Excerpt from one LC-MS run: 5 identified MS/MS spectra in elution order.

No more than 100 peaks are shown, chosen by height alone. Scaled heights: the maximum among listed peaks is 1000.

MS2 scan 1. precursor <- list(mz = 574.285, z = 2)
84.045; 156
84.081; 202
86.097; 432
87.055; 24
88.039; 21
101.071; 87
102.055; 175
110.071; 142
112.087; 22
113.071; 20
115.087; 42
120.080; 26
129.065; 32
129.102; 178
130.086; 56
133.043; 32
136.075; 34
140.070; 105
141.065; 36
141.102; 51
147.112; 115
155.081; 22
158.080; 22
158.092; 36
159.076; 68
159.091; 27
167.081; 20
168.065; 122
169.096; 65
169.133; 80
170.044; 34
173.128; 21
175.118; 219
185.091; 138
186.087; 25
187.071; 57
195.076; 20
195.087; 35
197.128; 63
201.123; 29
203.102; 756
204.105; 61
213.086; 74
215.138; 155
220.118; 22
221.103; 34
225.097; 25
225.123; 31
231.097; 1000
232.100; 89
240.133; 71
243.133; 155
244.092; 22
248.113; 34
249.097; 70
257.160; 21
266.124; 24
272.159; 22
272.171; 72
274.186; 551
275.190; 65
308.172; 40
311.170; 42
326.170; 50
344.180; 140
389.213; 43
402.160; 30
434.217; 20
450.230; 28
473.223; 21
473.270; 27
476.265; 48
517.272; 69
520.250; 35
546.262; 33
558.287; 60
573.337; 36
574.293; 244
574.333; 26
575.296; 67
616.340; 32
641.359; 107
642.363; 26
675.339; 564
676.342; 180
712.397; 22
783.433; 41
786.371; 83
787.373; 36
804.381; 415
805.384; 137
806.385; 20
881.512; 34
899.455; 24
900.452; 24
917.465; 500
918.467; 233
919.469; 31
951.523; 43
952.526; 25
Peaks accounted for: 84.045 Imm-E-H2O, 86.097 Imm-L/I, 88.039 Imm-D, 101.071 Imm-Q, 102.055 Imm-E, 112.087 Imm-R-NH3, 141.065 internal TG-H2O, 158.092 y1-NH3, 159.076 internal TG, 175.118 y1, 186.087 internal GQ, 203.102 a2, 204.105 a2 M+1, 213.086 b2-H2O, 215.138 internal EL-CO, 225.123 internal EL-H2O, 231.097 b2, 232.100 b2 M+1, 243.133 internal EL, 244.092 internal QD, 257.160 y2-NH3, 274.186 y2, 275.190 y2 M+1, 326.170 b3-H2O, 344.180 b3, 389.213 y3, 402.160 internal TGQD, 450.230 y8-H2O 2+, 473.223 b4, 517.272 y4, 675.339 y6, 676.342 y6 M+1, 786.371 y7-H2O, 787.373 y7-H2O M+1, 804.381 y7, 805.384 y7 M+1, 806.385 y7 M+2, 899.455 y8-H2O, 900.452 y8-H2O M+1, 917.465 y8, 918.467 y8 M+1, 919.469 y8 M+2
Possible identities:
1. TELETGQDVR (0.99)
Formula: C46H78N14O20
Calculated mass: 1146.5517 Da
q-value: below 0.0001
Protein match: Arpin (ARPIN, A0A671VZQ8)

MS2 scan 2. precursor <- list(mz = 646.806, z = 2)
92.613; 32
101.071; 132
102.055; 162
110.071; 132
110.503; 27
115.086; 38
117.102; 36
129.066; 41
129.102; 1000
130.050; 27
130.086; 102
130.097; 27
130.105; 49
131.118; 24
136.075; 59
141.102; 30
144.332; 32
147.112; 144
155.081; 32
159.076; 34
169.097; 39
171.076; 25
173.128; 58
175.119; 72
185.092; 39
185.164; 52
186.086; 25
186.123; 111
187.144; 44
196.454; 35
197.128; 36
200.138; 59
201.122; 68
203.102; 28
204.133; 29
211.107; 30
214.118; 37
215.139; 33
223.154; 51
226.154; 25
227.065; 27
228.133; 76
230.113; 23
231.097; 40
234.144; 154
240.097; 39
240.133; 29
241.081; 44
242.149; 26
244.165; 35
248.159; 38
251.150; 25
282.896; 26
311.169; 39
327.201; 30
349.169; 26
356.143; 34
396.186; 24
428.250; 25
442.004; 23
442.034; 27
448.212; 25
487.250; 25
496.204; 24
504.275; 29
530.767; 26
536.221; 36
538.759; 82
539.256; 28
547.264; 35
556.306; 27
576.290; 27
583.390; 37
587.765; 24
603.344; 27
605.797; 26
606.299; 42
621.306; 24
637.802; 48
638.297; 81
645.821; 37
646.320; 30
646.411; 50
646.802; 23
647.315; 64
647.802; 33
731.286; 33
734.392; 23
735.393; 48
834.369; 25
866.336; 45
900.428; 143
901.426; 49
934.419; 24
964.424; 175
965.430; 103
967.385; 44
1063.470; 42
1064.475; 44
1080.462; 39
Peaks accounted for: 102.055 a1, 129.102 y1-H2O, 130.086 y1-NH3, 147.112 y1, 234.144 y2, 311.169 b3-H2O, 349.169 y3, 496.204 y4, 637.802 precursor-H2O 2+, 646.802 precursor 2+, 900.428 y8-CH4SO, 901.426 y8-CH4SO M+1, 964.424 y8, 965.430 y8 M+1
Possible identities:
1. EAKPEELM(+15.99)DSK (0.99)
Formula: C53H89N13O22S
Calculated mass: 1291.5966 Da
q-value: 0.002
Protein match: VAMP (vesicle-associated membrane protein)-associated protein B and C (VAPB, A0A671TZL0)

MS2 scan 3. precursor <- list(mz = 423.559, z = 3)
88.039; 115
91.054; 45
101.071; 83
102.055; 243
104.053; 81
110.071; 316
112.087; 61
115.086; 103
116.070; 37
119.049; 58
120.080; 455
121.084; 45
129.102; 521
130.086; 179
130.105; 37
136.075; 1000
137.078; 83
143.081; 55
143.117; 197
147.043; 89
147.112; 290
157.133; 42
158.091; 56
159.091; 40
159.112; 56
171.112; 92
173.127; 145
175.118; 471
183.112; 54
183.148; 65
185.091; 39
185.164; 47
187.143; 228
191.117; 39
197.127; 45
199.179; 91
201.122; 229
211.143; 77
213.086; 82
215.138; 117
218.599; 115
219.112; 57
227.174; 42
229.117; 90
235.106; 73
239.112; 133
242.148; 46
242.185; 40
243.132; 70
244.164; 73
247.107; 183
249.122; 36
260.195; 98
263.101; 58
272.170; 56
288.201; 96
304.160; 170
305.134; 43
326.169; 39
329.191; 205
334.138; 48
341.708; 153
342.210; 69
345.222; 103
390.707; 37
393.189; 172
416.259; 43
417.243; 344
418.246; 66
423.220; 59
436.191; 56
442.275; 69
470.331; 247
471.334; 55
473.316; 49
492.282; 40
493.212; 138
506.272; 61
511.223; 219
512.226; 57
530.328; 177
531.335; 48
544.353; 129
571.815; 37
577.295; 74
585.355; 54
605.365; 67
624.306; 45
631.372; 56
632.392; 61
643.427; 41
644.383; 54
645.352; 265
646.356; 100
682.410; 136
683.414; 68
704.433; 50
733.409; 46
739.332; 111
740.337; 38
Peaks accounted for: 88.039 Imm-D, 101.071 Imm-Q, 102.055 Imm-E, 110.071 Imm-H, 112.087 Imm-R-NH3, 158.091 y1-NH3, 175.118 y1, 218.599 b4-H2O 2+, 239.112 b2, 247.107 b5-H2O 2+, 304.160 y2, 417.243 y3, 418.246 y3 M+1, 436.191 b4-H2O, 493.212 b5-H2O, 511.223 b5, 512.226 b5 M+1, 530.328 y4, 531.335 y4 M+1, 624.306 b6, 645.352 y5, 646.356 y5 M+1, 739.332 b7, 740.337 b7 M+1
Possible identities:
1. HTQSGLDLLER (0.99)
Formula: C53H89N17O19
Calculated mass: 1267.6521 Da
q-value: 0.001
Protein match: Thyroid hormone receptor interactor 10 (TRIP10, A0A671TZK2)

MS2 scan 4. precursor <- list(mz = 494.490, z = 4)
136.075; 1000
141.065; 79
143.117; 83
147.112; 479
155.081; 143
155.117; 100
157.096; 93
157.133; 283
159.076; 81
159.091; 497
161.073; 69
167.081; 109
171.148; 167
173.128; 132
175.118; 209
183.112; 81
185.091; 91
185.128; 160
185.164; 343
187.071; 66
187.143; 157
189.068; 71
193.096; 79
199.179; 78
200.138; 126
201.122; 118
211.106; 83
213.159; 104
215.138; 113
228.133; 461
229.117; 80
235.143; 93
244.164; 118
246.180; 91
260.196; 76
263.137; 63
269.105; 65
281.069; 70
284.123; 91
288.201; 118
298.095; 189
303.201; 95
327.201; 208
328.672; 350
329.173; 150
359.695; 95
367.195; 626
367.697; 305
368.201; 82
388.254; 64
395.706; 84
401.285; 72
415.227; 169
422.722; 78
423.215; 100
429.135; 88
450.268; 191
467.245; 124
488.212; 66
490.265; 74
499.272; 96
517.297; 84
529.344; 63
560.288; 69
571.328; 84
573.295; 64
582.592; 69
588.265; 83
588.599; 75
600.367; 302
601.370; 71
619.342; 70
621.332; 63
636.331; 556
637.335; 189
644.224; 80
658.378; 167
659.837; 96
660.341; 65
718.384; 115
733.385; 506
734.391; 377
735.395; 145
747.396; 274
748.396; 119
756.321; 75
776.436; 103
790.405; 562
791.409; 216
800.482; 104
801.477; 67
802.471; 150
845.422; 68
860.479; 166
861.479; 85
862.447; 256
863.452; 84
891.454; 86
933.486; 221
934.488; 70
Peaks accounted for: 136.075 Imm-Y, 147.112 y1, 159.091 Imm-W, 185.164 a2, 213.159 b2, 368.201 internal RPGG, 415.227 y5, 423.215 y8-NH3 2+, 429.135 internal C(+57.02)HM, 467.245 y9 2+, 560.288 y10 2+, 571.328 y6, 588.265 y15 3+, 588.599 y15 3+ M+1, 845.422 y8-NH3, 862.447 y8, 863.452 y8 M+1, 933.486 y9, 934.488 y9 M+1
Possible identities:
1. LVC(+57.02)HMTNWAQYRPGGGK (0.90)
Formula: C86H131N27O23S2
Calculated mass: 1973.9353 Da
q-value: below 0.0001
Protein match: Chitotriosidase-1 (LOC115583589, A0A671V7Y3)

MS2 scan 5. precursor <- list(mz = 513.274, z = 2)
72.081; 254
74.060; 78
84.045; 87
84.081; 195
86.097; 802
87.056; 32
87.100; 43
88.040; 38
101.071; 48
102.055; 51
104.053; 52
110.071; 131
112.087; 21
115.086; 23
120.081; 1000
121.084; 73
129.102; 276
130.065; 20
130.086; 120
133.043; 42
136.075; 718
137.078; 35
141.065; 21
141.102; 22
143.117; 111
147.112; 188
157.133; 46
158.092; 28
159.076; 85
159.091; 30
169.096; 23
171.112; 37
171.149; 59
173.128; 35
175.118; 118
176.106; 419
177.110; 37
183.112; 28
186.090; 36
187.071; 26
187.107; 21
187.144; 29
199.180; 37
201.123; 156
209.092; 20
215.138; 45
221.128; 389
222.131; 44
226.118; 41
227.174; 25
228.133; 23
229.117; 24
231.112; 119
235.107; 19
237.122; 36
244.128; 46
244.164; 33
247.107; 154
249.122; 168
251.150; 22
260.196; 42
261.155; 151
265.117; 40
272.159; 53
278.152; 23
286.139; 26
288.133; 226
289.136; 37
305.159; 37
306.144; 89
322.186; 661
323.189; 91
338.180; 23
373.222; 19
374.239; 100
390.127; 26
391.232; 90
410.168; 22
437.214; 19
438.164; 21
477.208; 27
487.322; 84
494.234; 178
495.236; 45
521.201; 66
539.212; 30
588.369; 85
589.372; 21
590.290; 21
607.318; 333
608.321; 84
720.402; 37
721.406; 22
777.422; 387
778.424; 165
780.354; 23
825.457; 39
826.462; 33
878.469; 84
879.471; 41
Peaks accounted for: 74.060 Imm-T, 86.097 Imm-L/I, 87.100 Imm-L/I M+1, 88.040 Imm-D, 112.087 Imm-R-NH3, 120.081 Imm-F, 121.084 Imm-F M+1, 141.065 internal TG-H2O, 143.117 internal GI-CO, 158.092 y1-NH3, 159.076 internal TG, 171.112 internal GI, 175.118 y1, 199.180 internal IL-CO, 221.128 a2, 222.131 a2 M+1, 227.174 internal IL, 231.112 b2-H2O, 249.122 b2, 272.159 internal TGI, 278.152 a3, 286.139 internal LGD, 288.133 b3-H2O, 289.136 b3-H2O M+1, 305.159 y2-NH3, 306.144 b3, 322.186 y2, 323.189 y2 M+1, 437.214 y3, 477.208 y4-NH3, 494.234 y4, 495.236 y4 M+1, 590.290 y5-NH3, 607.318 y5, 608.321 y5 M+1, 720.402 y6, 721.406 y6 M+1, 777.422 y7, 778.424 y7 M+1, 878.469 y8, 879.471 y8 M+1
Possible identities:
1. FTGILGDFR (0.99)
Formula: C48H72N12O13
Calculated mass: 1024.5342 Da
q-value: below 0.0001
Protein match: Glutathione S-transferase (GST3, M9P0A9)

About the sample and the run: Origin (species): Sparus aurata. The sample: material: skin mucus; treatment: hypoxia. For digestion, trypsin was used. Measured on Q Exactive.